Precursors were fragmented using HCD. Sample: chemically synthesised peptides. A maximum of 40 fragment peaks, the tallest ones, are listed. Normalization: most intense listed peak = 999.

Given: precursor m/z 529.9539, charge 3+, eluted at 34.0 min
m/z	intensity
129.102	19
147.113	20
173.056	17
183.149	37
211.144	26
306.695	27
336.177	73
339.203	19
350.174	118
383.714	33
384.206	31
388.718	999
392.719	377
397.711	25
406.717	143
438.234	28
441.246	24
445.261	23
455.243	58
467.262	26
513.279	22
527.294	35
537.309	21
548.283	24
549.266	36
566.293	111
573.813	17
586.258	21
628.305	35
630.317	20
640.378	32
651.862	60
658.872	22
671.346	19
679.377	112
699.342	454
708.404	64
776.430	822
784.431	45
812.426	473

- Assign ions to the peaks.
  147.113: y1 +K
438.234: y3 +QY
566.293: y4 +Q
679.377: y5 +L
776.430: y6 +P
388.718: y6^2+
445.261: y7^2+ +L
651.862: y11^2+
708.404: y12^2+ +L
173.056: b2 +GD
513.279: b5 +LAR
628.305: b6 +D
699.342: b7 +A
350.174: b7^2+
812.426: b8 +L
406.717: b8^2+
455.243: b9^2+ +P
129.102: y1-H2O
548.283: y4-H2O
549.266: y4-NH3
397.711: b8-H2O^2+
671.346: a7
784.431: a8
183.149: int. LP-CO
211.144: int. LP
339.203: int. PLQ
467.262: int. PLQQ

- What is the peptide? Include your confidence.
  GDLARDALPLQQYK (prob. 0.99)

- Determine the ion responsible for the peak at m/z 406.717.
  m/z 406.717, ion b8^2+, the first 8 residues (GDLARDAL), charge 2+.

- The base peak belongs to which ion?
  m/z 388.718 represents y6^2+, namely the last 6 residues (PLQQYK), charge 2+.

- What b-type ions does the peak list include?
  b2, b5, b6, b7, b8 and b9.

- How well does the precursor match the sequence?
  Compared with the calculated m/z (529.9545), the error amounts to -1.1 ppm.